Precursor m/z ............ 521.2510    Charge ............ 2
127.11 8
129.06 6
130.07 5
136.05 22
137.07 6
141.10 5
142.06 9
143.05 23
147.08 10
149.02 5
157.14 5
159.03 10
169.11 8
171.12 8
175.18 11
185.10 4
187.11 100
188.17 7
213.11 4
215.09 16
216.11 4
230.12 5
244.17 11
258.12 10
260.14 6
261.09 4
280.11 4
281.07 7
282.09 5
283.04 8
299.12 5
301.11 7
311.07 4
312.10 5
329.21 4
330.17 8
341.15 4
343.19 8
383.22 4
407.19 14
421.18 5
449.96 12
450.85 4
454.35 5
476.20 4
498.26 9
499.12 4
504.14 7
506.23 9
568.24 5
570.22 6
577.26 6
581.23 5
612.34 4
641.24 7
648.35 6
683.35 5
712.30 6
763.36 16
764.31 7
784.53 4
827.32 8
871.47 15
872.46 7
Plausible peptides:
1) DVDAAYM[+15.9949]IK	0.99
Formula: C45H72N10O16S
Calculated mass: 1040.4848 Da
Mass error: +2.5 ppm
Share of listed intensity explained: 39%
Precursor neutral mass: 1040.487 Da
Fragment ions: 129.06 (y1-H2O), 136.05 (Imm-Y), 147.08 (y1), 187.11 (a2), 215.09 (b2), 260.14 (y2), 312.10 (b3-H2O), 330.17 (b3), 383.22 (b4-H2O), 407.19 (y3), 570.22 (y4), 641.24 (y5), 712.30 (y6), 827.32 (y7)

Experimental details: This sample is of Mus musculus origin. Acquired on Orbitrap Fusion Lumos. Low-resolution MS/MS; allow 0.5 m/z on fragment masses.